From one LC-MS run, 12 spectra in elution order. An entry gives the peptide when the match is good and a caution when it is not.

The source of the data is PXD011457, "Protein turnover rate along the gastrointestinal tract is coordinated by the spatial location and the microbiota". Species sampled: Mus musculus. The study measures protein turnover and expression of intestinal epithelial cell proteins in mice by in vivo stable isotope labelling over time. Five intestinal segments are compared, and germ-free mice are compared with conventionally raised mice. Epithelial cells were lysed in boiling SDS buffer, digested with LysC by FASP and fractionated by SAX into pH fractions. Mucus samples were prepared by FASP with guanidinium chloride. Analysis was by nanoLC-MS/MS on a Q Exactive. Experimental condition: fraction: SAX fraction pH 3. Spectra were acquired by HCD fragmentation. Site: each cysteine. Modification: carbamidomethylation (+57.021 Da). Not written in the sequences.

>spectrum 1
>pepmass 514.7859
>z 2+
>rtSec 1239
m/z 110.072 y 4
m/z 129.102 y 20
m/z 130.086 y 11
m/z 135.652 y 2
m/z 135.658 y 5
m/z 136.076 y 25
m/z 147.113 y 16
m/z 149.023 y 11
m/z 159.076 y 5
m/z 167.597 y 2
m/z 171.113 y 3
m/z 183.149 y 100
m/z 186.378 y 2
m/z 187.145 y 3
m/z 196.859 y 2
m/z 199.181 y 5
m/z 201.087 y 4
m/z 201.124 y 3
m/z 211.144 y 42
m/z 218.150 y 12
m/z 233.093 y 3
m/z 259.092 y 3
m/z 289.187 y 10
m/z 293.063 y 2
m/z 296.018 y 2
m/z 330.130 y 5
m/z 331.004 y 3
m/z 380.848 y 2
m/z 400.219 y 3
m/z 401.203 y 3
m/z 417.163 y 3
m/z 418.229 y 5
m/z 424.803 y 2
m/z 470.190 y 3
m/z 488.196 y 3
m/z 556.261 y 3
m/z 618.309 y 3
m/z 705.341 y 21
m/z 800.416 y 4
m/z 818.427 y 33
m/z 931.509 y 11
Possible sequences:
* PLLSAEEAAK, probability 99%
Modifications: none | Theoretical neutral mass: 1027.5550 Da | Precursor error: +2.2 ppm | Taxon: Mus musculus
Interpreted peaks:
147.113 y1
218.150 y2
289.187 y3
418.229 y4
618.309 y6
705.341 y7
818.427 y8
931.509 y9
211.144 b2
129.102 y1-H2O
130.086 y1-NH3
201.124 y2-NH3
400.219 y4-H2O
401.203 y4-NH3
800.416 y8-H2O
183.149 a2
159.076 internal SA
201.087 internal AE
259.092 internal EE
330.130 internal AEE
417.163 internal SAEE

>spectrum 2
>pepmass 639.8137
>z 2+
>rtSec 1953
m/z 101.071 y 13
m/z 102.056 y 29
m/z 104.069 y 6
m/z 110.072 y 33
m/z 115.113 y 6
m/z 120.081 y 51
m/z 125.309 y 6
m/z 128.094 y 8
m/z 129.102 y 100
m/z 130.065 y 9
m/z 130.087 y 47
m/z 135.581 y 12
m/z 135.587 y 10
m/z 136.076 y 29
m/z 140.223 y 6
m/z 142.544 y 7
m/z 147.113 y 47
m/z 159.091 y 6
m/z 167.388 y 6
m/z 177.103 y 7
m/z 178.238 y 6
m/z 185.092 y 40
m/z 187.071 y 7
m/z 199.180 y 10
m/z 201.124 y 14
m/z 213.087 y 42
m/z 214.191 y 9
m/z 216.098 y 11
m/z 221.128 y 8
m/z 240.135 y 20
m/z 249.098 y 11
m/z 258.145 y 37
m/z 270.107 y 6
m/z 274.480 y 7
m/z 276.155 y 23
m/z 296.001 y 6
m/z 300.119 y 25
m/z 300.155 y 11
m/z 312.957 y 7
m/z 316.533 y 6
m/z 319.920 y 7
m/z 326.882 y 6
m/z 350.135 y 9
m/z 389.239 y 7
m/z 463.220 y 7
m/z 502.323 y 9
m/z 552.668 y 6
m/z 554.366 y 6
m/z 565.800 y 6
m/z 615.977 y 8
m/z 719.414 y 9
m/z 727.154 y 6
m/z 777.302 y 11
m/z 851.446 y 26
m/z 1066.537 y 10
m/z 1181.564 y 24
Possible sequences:
* PDSQYGELIEK, probability 99%
Modifications: none | Theoretical neutral mass: 1277.6139 Da | Precursor error: -0.9 ppm | Taxon: Mus musculus | Specificity: one end was not made by the enzyme
Interpreted peaks:
147.113 y1
276.155 y2
389.239 y3
502.323 y4
851.446 y7
1066.537 y9
1181.564 y10
213.087 b2
300.119 b3
777.302 b7
129.102 y1-H2O
130.087 y1-NH3
258.145 y2-H2O
185.092 a2
187.071 internal GE
216.098 internal SQ
300.155 internal GEL
350.135 internal YGE
463.220 internal YGEL
101.071 imm. Q
102.056 imm. E
136.076 imm. Y

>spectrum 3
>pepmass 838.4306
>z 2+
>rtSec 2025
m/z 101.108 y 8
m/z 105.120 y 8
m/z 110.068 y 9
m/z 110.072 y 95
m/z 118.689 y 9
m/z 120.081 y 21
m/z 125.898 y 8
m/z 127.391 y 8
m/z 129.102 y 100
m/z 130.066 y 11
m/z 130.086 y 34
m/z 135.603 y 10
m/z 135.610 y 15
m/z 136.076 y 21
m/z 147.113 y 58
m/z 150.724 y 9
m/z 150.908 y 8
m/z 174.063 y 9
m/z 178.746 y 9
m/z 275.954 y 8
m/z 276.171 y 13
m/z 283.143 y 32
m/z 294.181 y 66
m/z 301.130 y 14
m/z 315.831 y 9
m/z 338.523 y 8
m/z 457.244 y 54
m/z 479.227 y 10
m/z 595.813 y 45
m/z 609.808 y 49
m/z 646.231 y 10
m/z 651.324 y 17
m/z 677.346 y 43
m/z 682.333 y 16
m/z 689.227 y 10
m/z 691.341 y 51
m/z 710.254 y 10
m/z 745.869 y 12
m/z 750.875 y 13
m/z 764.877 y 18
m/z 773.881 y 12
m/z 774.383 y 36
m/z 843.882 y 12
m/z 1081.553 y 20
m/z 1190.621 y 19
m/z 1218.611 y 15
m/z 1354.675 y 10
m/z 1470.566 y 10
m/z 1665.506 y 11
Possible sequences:
* KGPQGVRDWGHYFK via the M+1 peak, probability 90%
Modifications: none | Theoretical neutral mass: 1673.8427 Da | Taxon: Mus musculus
Interpreted peaks:
147.113 y1
294.181 y2
457.244 y3
651.324 y5
773.881 y13^2
1081.553 b10
1218.611 b11
609.808 b11^2
691.341 b12^2
764.877 b13^2
129.102 y1-H2O
130.086 y1-NH3
276.171 y2-H2O
682.333 b12-H2O^2
101.108 a1
1190.621 a11
301.130 internal HY
110.072 imm. H
120.081 imm. F
136.076 imm. Y
774.383 y13^2 iso1

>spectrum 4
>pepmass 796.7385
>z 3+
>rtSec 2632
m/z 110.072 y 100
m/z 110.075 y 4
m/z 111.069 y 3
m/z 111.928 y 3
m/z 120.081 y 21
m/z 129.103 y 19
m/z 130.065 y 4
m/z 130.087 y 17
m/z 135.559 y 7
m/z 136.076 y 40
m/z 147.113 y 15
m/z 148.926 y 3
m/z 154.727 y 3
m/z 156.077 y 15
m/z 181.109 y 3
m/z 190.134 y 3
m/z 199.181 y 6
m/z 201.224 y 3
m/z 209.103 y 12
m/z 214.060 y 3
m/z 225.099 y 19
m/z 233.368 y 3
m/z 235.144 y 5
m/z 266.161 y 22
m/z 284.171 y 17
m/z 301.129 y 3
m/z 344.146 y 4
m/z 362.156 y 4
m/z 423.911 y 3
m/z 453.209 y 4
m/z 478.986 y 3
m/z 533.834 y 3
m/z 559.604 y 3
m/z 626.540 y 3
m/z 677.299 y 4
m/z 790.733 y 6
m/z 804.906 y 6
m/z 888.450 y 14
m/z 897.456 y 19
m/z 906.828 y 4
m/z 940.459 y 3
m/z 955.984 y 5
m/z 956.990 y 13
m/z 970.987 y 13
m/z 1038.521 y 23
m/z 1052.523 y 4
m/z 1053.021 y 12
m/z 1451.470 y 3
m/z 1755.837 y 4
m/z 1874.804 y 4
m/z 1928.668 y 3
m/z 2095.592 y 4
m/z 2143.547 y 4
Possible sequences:
* SHHSLDRRELSFAAVSFYHK via the M+1 peak, probability 90%
Modifications: none | Theoretical neutral mass: 2386.1931 Da | Taxon: Mus musculus
Interpreted peaks:
147.113 y1
284.171 y2
225.099 b2
362.156 b3
677.299 b6
897.456 b16^2
970.987 b17^2
1052.523 b18^2
129.103 y1-H2O
130.087 y1-NH3
266.161 y2-H2O
344.146 b3-H2O
888.450 b16-H2O^2
790.733 prec-NH3^3
301.129 internal YH
453.209 internal HSLD
110.072 imm. H
120.081 imm. F
136.076 imm. Y
1053.021 b18^2 iso1

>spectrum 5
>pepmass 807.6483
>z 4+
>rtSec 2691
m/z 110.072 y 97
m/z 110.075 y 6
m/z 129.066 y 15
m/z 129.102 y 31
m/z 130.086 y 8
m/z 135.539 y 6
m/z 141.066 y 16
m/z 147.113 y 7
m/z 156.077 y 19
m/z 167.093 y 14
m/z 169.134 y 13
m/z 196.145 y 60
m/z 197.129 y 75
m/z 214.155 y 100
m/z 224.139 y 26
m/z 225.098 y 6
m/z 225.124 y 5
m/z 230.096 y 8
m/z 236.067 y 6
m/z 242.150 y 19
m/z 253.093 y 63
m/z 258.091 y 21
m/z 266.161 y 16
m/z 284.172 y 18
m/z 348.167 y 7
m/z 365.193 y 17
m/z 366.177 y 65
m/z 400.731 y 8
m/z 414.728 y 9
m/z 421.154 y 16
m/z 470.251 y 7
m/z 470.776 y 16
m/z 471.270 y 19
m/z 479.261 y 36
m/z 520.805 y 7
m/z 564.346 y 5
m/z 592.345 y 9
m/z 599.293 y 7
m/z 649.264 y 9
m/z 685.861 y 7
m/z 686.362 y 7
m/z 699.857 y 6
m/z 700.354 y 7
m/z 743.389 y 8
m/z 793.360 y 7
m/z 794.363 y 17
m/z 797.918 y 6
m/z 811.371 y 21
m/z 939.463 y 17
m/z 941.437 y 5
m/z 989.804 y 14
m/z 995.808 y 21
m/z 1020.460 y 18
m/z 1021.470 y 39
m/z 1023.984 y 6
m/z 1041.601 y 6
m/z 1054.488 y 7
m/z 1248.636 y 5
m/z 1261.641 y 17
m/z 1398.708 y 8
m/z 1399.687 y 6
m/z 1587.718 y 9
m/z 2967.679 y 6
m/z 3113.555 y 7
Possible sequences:
* QLPNHRVLVMEGAGHPCYLDKPDEWHK via the M+1 peak, probability 90%
Modifications: only the fixed ones | Theoretical neutral mass: 3225.5600 Da | Taxon: Mus musculus
Interpreted peaks:
147.113 y1
284.172 y2
470.251 y3
599.293 y4
811.371 y6
939.463 y7
1054.488 y8
1587.718 y12
794.363 y12^2
995.808 y25^3
242.150 b2
129.102 y1-H2O
130.086 y1-NH3
266.161 y2-H2O
793.360 y6-H2O
224.139 b2-H2O
225.124 b2-NH3
365.193 b6-NH3^2
414.728 b7-NH3^2
470.776 b8-H2O^2
471.270 b8-NH3^2
520.805 b9-NH3^2
743.389 b14-NH3^2
214.155 a2
129.066 internal GA
230.096 internal PC-CO
258.091 internal PC
421.154 internal PCY
649.264 internal PCYLD
110.072 imm. H

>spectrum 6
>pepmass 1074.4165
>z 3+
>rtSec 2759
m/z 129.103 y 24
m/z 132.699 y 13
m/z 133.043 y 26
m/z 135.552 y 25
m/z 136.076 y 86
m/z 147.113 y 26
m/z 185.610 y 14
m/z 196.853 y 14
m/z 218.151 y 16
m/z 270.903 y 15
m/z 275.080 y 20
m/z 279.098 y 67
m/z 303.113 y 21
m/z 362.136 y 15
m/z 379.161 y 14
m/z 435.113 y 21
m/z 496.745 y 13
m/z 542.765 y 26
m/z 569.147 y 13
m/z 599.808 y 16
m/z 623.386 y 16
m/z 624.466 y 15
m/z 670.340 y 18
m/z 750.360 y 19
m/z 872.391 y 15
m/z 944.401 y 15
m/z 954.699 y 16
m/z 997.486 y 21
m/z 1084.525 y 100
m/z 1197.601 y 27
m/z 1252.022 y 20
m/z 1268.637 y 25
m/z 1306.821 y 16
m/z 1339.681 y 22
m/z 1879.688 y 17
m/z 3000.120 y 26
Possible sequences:
* YDTCNCQNNEDCM(ox)CAALSSYARACAAK via the M+1 peak, probability 85%
Modifications: oxidation on M13 | Theoretical neutral mass: 3219.2243 Da | Taxon: Mus musculus
Interpreted peaks:
147.113 y1
218.151 y2
997.486 y9
1084.525 y10
542.765 y10^2
1197.601 y11
1268.637 y12
1339.681 y13
670.340 y13^2
750.360 y14^2
279.098 b2
129.103 y1-H2O
362.136 b3-H2O
275.080 internal CN
303.113 internal CAA
435.113 internal CNC
133.043 imm. C(cam)
136.076 imm. Y

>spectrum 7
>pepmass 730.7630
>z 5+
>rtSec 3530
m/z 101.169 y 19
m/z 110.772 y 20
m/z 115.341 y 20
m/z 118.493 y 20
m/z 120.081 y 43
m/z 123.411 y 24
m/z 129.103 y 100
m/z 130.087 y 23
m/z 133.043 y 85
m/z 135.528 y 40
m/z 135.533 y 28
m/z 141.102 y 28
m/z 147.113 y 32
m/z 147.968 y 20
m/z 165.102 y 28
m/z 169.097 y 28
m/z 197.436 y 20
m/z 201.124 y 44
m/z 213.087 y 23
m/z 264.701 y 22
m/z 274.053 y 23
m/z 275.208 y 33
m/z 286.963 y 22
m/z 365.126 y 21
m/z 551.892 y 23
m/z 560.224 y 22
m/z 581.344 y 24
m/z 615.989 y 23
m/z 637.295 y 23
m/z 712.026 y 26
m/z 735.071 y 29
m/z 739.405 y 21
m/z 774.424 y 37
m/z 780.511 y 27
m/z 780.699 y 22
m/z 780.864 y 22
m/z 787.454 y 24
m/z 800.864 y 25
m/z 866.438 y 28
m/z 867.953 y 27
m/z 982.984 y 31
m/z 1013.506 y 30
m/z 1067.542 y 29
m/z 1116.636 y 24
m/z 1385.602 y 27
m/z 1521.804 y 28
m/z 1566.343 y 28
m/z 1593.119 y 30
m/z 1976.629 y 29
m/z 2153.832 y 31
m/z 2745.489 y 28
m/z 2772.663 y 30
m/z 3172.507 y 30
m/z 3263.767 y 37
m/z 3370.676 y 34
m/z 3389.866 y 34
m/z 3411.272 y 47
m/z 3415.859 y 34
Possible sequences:
* LSSGEHIAAFCLTEPASGSDAASIQTRATLSEDKK via the M+1 peak, probability 60%
Interpreted peaks:
147.113 y1
275.208 y2
774.424 y14^2
201.124 b2
866.438 b9
1013.506 b10
129.103 y1-H2O
130.087 y1-NH3
120.081 imm. F
133.043 imm. C(cam)

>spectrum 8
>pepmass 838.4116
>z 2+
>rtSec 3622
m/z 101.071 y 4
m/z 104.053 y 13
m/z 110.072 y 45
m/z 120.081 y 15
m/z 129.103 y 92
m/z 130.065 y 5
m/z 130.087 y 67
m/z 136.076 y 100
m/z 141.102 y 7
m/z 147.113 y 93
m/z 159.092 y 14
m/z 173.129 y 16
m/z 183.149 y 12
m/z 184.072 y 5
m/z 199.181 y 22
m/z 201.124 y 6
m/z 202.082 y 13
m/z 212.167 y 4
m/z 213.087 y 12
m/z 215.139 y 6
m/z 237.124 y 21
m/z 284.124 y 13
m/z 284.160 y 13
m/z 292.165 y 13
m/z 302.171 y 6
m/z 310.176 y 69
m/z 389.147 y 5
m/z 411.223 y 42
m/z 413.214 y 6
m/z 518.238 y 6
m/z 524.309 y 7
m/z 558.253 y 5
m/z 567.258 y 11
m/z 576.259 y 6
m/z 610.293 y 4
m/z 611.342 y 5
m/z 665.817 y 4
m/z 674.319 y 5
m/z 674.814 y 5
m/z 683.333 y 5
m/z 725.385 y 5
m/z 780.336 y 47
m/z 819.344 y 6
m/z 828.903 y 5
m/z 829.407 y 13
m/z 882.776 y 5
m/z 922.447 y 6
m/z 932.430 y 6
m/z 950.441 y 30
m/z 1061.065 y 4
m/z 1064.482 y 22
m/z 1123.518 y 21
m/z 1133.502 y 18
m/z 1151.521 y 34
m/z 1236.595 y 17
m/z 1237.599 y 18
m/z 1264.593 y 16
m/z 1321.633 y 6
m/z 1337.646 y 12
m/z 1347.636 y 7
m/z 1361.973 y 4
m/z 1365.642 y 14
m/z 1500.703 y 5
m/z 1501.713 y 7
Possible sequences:
* ETMRFDGLNSLTYK via the M+1 peak, probability 99%
Modifications: none | Theoretical neutral mass: 1673.8083 Da | Taxon: Mus musculus
Interpreted peaks:
147.113 y1
310.176 y2
411.223 y3
524.309 y4
611.342 y5
725.385 y6
518.238 b4
780.336 b6
950.441 b8
1064.482 b9
1151.521 b10
576.259 b10^2
1264.593 b11
1365.642 b12
683.333 b12^2
129.103 y1-H2O
130.087 y1-NH3
292.165 y2-H2O
213.087 b2-H2O
819.344 b7-H2O
932.430 b8-H2O
1133.502 b10-H2O
567.258 b10-H2O^2
1347.636 b12-H2O
674.319 b12-H2O^2
674.814 b12-NH3^2
922.447 a8
1123.518 a10
1337.646 a12
828.903 prec-H2O^2
829.407 prec-NH3^2
173.129 internal SL-CO
184.072 internal NS-H2O
201.124 internal SL
202.082 internal NS
215.139 internal LT
284.160 internal SLT-H2O
302.171 internal SLT
104.053 imm. M
120.081 imm. F
136.076 imm. Y

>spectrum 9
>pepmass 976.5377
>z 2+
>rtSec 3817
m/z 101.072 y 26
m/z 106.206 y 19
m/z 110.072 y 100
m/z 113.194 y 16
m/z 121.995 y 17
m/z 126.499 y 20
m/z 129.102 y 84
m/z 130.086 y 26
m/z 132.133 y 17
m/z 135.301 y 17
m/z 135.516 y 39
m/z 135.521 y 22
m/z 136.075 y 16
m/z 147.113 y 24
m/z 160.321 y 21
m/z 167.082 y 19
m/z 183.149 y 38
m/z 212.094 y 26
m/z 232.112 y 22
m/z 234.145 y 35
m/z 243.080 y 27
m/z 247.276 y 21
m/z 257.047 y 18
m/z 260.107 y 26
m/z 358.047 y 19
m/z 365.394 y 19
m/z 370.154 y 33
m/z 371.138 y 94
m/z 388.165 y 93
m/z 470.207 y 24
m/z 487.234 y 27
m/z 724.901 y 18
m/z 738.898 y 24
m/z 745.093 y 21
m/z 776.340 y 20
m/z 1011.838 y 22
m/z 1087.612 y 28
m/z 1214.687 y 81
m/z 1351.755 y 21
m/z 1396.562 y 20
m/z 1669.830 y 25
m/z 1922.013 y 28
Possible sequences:
* QMQVLHPAARMLVELSK via the M+1 peak, probability 90%
Modifications: none | Theoretical neutral mass: 1950.0543 Da | Taxon: Mus musculus
Interpreted peaks:
147.113 y1
234.145 y2
1214.687 y11
1351.755 y12
260.107 b2
388.165 b3
487.234 b4
129.102 y1-H2O
130.086 y1-NH3
243.080 b2-NH3
370.154 b3-H2O
371.138 b3-NH3
470.207 b4-NH3
101.072 a1
232.112 a2
110.072 imm. H

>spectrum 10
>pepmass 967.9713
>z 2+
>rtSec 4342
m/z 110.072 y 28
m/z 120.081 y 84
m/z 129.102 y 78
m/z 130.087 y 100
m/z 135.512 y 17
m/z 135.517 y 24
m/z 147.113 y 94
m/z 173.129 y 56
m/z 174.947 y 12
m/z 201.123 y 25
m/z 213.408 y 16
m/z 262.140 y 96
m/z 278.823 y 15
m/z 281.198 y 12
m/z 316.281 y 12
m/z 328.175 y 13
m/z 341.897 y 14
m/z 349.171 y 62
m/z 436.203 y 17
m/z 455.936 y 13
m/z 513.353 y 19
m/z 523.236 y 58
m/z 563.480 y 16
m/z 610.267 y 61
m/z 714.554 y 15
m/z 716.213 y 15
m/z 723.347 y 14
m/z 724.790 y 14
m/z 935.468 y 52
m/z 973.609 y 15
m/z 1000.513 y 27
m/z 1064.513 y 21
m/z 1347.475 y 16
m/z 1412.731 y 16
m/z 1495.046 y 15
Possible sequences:
* SLARLM(ox)FNDFLSSSSDK via the M+1 peak, probability 99%
Modifications: oxidation on M6 | Theoretical neutral mass: 1932.9251 Da | Taxon: Mus musculus
Interpreted peaks:
147.113 y1
262.140 y2
349.171 y3
436.203 y4
523.236 y5
610.267 y6
723.347 y7
201.123 b2
1064.513 b9
129.102 y1-H2O
130.087 y1-NH3
173.129 a2
935.468 prec-CH4SO^2
120.081 imm. F

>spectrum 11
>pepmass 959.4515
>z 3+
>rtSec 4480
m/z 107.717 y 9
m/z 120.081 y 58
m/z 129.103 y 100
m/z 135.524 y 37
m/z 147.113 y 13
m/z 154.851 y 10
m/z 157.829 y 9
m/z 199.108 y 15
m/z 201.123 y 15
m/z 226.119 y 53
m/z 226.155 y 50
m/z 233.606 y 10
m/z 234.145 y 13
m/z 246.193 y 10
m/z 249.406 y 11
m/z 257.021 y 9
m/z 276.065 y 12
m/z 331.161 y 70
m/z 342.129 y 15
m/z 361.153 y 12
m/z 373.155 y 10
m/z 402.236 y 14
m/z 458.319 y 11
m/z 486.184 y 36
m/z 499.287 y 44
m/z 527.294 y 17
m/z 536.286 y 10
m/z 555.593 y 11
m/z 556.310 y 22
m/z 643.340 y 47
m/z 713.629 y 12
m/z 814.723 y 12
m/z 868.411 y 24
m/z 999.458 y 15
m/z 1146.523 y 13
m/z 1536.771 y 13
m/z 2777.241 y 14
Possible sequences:
* ERIQPEDMFVCDINEQDISGPPASK via the M+1 peak, probability 90%
Modifications: only the fixed ones | Theoretical neutral mass: 2874.3164 Da | Taxon: Mus musculus
Interpreted peaks:
147.113 y1
234.145 y2
402.236 y4
499.287 y5
556.310 y6
643.340 y7
527.294 b4
868.411 b7
999.458 b8
1146.523 b9
129.103 y1-H2O
342.129 internal PED
120.081 imm. F

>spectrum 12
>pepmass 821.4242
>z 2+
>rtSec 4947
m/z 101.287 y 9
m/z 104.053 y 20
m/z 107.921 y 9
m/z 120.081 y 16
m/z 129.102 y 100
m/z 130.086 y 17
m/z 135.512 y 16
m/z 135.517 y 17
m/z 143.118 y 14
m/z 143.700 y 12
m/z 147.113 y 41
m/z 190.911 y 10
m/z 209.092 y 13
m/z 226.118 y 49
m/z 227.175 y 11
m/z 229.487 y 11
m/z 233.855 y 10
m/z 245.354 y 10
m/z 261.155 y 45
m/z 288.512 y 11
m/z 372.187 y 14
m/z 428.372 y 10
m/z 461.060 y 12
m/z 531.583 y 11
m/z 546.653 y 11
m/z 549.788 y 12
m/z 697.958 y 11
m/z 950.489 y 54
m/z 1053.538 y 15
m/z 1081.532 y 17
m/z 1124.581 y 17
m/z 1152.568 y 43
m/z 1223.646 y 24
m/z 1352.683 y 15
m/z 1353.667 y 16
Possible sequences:
* MRLLTFMGMAVENK via the M+1 peak, probability 90%
Modifications: none | Theoretical neutral mass: 1639.8248 Da | Taxon: Mus musculus
Interpreted peaks:
147.113 y1
261.155 y2
1353.667 y12
950.489 b8
1081.532 b9
1152.568 b10
129.102 y1-H2O
130.086 y1-NH3
372.187 y3-H2O
1053.538 a9
1124.581 a10
104.053 imm. M
120.081 imm. F